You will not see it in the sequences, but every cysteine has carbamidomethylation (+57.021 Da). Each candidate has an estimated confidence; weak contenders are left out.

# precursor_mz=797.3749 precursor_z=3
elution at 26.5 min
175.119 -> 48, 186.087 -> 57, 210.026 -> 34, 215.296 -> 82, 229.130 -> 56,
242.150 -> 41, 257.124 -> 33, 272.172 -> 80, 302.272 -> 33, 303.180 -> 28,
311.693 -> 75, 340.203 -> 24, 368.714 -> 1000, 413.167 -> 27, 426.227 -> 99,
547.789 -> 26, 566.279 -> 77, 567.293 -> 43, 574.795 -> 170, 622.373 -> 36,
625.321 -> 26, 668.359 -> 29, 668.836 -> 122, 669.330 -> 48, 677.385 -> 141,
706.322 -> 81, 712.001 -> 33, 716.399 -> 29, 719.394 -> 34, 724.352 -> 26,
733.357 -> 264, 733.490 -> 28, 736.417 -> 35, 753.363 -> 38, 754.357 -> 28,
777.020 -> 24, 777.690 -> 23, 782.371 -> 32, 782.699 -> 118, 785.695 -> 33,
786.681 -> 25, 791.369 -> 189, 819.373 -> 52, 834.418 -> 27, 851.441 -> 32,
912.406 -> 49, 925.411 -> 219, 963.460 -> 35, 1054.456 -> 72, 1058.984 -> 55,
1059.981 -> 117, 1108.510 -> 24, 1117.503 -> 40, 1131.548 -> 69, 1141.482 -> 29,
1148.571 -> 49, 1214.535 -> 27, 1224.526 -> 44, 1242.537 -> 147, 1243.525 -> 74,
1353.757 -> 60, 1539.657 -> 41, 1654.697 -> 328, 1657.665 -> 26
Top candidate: AGGAPGRGEGDESTPAEDGGPPRPR, probability 99%
Formula: C96H152N34O38
Bond coverage: 15 of 24
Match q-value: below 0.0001
Protein: Hyaluronan/mRNA-binding protein domain-containing protein (Esi_0378_0023, D7FZM3)
Protein's organism: Ectocarpus siliculosus
Measured neutral mass: 2389.103 Da
Marked peaks:
m/z 175.119: y1
m/z 186.087: b3
m/z 229.130: a4
m/z 257.124: b4
m/z 272.172: y2
m/z 303.180: y5-NH3 2+
m/z 311.693: y5 2+
m/z 340.203: y6 2+
m/z 368.714: y7 2+
m/z 413.167: int(PAED)
m/z 426.227: y8 2+
m/z 566.279: y11-NH3 2+
m/z 567.293: b7
m/z 574.795: y11 2+
m/z 622.373: y5
m/z 625.321: y12 2+
m/z 668.836: y13 2+
m/z 719.394: y7-NH3
m/z 724.352: y14-H2O 2+
m/z 733.357: y14 2+
m/z 736.417: y7
m/z 753.363: b9
m/z 791.369: precursor-H2O 3+
m/z 819.373: y16 2+
m/z 834.418: y8-NH3
m/z 851.441: y8
m/z 912.406: y18 2+
m/z 925.411: b11
m/z 963.460: y9-NH3
m/z 1054.456: b12
m/z 1058.984: y21-NH3 2+
m/z 1059.981: b23 2+
m/z 1108.510: b24 2+
m/z 1131.548: y23 2+
m/z 1141.482: b13
m/z 1148.571: y11
m/z 1214.535: a14
m/z 1224.526: b14-H2O
m/z 1242.537: b14
m/z 1539.657: b17
m/z 1654.697: b18

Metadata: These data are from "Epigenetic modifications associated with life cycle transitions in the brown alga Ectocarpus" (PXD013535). The material is from Ectocarpus siliculosus. Digested with trypsin. Note that the data were acquired on Q Exactive HF-X with HCD fragmentation.